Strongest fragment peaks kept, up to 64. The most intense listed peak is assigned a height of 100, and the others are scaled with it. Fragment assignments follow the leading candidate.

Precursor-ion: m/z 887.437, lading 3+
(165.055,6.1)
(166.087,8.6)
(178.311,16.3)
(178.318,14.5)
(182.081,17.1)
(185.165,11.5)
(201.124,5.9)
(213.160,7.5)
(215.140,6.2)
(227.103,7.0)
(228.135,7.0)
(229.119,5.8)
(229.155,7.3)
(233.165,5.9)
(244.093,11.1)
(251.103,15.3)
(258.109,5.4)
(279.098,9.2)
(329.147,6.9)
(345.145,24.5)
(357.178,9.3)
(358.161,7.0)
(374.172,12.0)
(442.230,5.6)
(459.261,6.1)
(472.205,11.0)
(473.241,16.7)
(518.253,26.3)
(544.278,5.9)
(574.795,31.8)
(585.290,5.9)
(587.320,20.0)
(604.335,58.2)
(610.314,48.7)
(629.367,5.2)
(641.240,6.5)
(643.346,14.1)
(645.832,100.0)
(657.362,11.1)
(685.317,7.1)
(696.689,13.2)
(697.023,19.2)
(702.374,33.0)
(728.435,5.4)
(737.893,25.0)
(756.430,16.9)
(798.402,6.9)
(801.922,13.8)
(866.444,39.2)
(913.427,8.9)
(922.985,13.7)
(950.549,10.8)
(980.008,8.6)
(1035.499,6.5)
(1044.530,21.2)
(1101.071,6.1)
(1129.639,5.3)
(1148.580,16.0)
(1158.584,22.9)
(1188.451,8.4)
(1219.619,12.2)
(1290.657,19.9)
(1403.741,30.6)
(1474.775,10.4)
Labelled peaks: 182.081 [y1+]; 201.124 [internal VE-CO]; 228.135 [internal LN]; 229.119 [internal VE]; 244.093 [internal QD]; 251.103 [internal DY-CO]; 258.109 [internal EQ]; 279.098 [internal DY]; 329.147 [internal AQE]; 345.145 [y2+]; 357.178 [internal VEQ]; 358.161 [internal ELD]; 442.230 [internal EQIA]; 472.205 [internal NELD]; 518.253 [b9++]; 574.795 [b10++]; 610.314 [b11++]; 645.832 [b12++]; 702.374 [b13++]; 737.893 [b14++]; 801.922 [b15++]; 866.444 [b16++]; 922.985 [b17++]; 980.008 [b18++]; 1035.499 [b9+]; 1044.530 [b19++]; 1101.071 [b20++]; 1148.580 [b10+]; 1158.584 [b21++]; 1219.619 [b11+]; 1290.657 [b12+]; 1403.741 [b13+]; 1474.775 [b14+]
Putative peptide: AAHQDRVEQIAAIAQELNELDYY - 99%
Elemental formula: C116H178N32O40 | Monoisotopic mass: 2659.2878 Da | Intensity explained: 64% | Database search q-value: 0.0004 | Neutral mass: 2659.289 Da

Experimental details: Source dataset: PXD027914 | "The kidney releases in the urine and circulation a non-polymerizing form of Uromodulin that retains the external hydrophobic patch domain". Source species: Homo sapiens. Sample details: method: Orbitrap Fusion Lumos, chymotrypsin digest, EThcD. Protein cleavage by chymotrypsin. Fragmentation technique: HCD.